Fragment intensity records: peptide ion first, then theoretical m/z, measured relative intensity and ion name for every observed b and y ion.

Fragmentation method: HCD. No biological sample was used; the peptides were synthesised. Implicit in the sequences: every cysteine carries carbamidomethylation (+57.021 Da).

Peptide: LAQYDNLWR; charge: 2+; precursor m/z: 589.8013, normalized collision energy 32
175.12/24 "y1"
185.13/30 "b2"
313.19/17 "b3"
361.20/31 "y2"
474.28/13 "y3"
497.74/2 "y7++"
588.33/43 "y4"
703.35/50 "y5"
866.42/100 "y6"
994.47/48 "y7"
1065.51/29 "y8"

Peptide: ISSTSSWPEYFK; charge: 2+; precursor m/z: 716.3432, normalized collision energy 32
147.11/7 "y1"
201.12/24 "b2"
294.18/13 "y2"
435.21/2 "y6++"
457.24/15 "y3"
586.29/3 "y4"
683.34/100 "y5"
869.42/25 "y6"
956.45/27 "y7"
1043.48/35 "y8"
1144.53/14 "y9"
1231.56/27 "y10"
1318.59/26 "y11"

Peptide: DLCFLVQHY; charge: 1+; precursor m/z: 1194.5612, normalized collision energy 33
182.08/3 "y1"
229.12/11 "b2"
319.14/100 "y2"
389.15/96 "b3"
447.20/22 "y3"
536.22/83 "b4"
546.27/25 "y4"
649.30/57 "b5"
659.35/12 "y5"
748.37/24 "b6"
806.42/6 "y6"
876.43/5 "b7"
1013.49/10 "b8"
1079.53/5 "y8"

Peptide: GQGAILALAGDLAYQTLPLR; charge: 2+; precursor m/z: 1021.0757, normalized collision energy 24
175.12/6 "y1"
186.09/3 "b2"
243.11/3 "b3"
314.15/15 "b4"
385.26/92 "y3"
427.23/25 "b5"
498.34/19 "y4"
540.31/18 "b6"
595.33/3 "y10++"
599.39/16 "y5"
611.35/32 "b7"
724.44/33 "b8"
727.45/21 "y6"
795.47/38 "b9"
852.49/7 "b10"
864.51/1 "y16++"
890.51/35 "y7"
961.55/28 "y8"
967.52/8 "b11"
1074.63/16 "y9"
1080.60/9 "b12"
1151.64/11 "b13"
1189.66/17 "y10"
1246.68/100 "y11"
1314.71/5 "b14"
1317.72/76 "y12"
1430.80/46 "y13"
1442.76/4 "b15"
1501.84/39 "y14"
1543.81/4 "b16"
1614.92/27 "y15"
1656.90/6 "b17"
1728.01/4 "y16"

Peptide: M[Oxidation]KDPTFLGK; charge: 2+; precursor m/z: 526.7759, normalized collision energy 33
147.11/27 "y1"
204.13/60 "y2"
276.14/20 "b2"
317.22/27 "y3"
331.70/2 "y6++"
391.16/31 "b3"
453.26/5 "y8++"
464.29/15 "y4"
565.33/7 "y5"
589.27/6 "b5"
662.39/100 "y6"
736.33/14 "b6"
777.41/49 "y7"
849.42/7 "b7"
905.51/8 "y8"

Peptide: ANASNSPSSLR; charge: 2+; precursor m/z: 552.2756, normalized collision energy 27
175.12/7 "y1"
186.09/76 "b2"
257.12/39 "b3"
288.20/4 "y2"
344.16/11 "b4"
375.24/4 "y3"
380.70/2 "y7++"
458.20/4 "b5"
459.74/9 "y9++"
462.27/6 "y4"
516.76/6 "y10++"
545.23/9 "b6"
559.32/100 "y5"
646.35/52 "y6"
760.39/65 "y7"
847.43/78 "y8"
918.46/59 "y9"

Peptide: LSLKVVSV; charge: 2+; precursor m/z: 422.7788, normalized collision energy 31
118.09/74 "y1"
201.12/44 "b2"
205.12/100 "y2"
442.30/13 "b4"
531.35/29 "y5"
541.37/48 "b5"
640.44/23 "b6"
644.43/36 "y6"
727.47/12 "b7"
731.47/55 "y7"

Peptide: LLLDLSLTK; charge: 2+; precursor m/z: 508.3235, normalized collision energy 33
147.11/6 "y1"
227.18/32 "b2"
248.16/12 "y2"
361.24/8 "y3"
395.24/2 "y7++"
448.28/12 "y4"
455.29/2 "b4"
561.36/20 "y5"
676.39/35 "y6"
789.47/100 "y7"
902.56/20 "y8"

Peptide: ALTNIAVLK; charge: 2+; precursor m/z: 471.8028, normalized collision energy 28
147.11/10 "y1"
185.13/30 "b2"
260.20/8 "y2"
286.18/5 "b3"
359.27/6 "y3"
379.74/10 "y7++"
400.22/4 "b4"
430.30/11 "y4"
436.28/7 "y8++"
513.30/2 "b5"
543.39/9 "y5"
657.43/21 "y6"
683.41/1 "b7"
758.48/100 "y7"
871.56/2 "y8"

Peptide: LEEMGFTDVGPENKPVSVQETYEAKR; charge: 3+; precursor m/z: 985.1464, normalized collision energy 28
175.12/19 "y1"
243.13/64 "b2"
303.21/4 "y2"
372.18/65 "b3"
374.25/8 "y3"
503.22/4 "b4"
503.29/5 "y4"
512.76/4 "y8++"
560.24/8 "b5"
605.81/4 "y10++"
666.36/9 "y5"
703.87/15 "y12++"
707.31/8 "b6"
767.40/15 "y6"
767.91/9 "y13++"
808.35/3 "b7"
824.94/7 "y14++"
896.45/16 "y7"
923.38/7 "b8"
937.98/36 "y16++"
966.49/100 "y17++"
1016.03/47 "y18++"
1022.45/5 "b9"
1024.51/32 "y8"
1073.54/28 "y19++"
1079.47/3 "b10"
1123.57/8 "y9"
1124.07/64 "y20++"
1197.60/29 "y21++"
1210.61/21 "y10"
1226.11/73 "y22++"
1291.63/27 "y23++"
1309.67/5 "y11"
1356.15/29 "y24++"
1406.73/76 "y12"
1420.67/5 "y25++"
1534.82/4 "y13"
1648.87/3 "y14"
1874.96/4 "y16"

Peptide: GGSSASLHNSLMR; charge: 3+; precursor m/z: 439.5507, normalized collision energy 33
115.05/21 "b2"
175.12/32 "y1"
202.08/12 "b3"
306.16/12 "y2"
379.19/100 "y6++"
419.24/13 "y3"
435.73/21 "y7++"
479.25/43 "y8++"
506.28/41 "y4"
514.77/44 "y9++"
558.28/35 "y10++"
601.80/8 "y11++"
620.32/100 "y5"
697.33/2 "b8"
757.38/56 "y6"
870.46/10 "y7"
957.49/11 "y8"
1028.53/2 "y9"

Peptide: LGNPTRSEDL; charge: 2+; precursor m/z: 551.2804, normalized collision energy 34
132.10/13 "y1"
171.11/26 "b2"
247.13/12 "y2"
285.16/18 "b3"
409.21/31 "y7++"
466.23/2 "y8++"
619.30/5 "y5"
639.36/3 "b6"
720.35/13 "y6"
817.41/100 "y7"
855.43/6 "b8"
931.45/12 "y8"
970.46/10 "b9"
988.47/36 "y9"

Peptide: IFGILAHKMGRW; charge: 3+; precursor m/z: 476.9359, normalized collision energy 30
205.10/9 "y1"
261.16/9 "b2"
318.18/8 "b3"
407.71/15 "y6++"
418.22/5 "y3"
443.23/11 "y7++"
499.77/18 "y8++"
549.26/13 "y4"
556.31/9 "y9++"
584.82/100 "y10++"
658.36/89 "y11++"
677.36/15 "y5"
814.41/18 "y6"
885.45/12 "y7"
998.54/5 "y8"

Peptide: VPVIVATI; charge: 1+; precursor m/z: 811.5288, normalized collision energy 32
197.13/40 "b2"
233.15/5 "y2"
296.20/57 "b3"
304.19/3 "y3"
409.28/100 "b4"
508.35/32 "b5"
516.34/2 "y5"
579.39/20 "b6"
680.43/3 "b7"
712.46/2 "y7"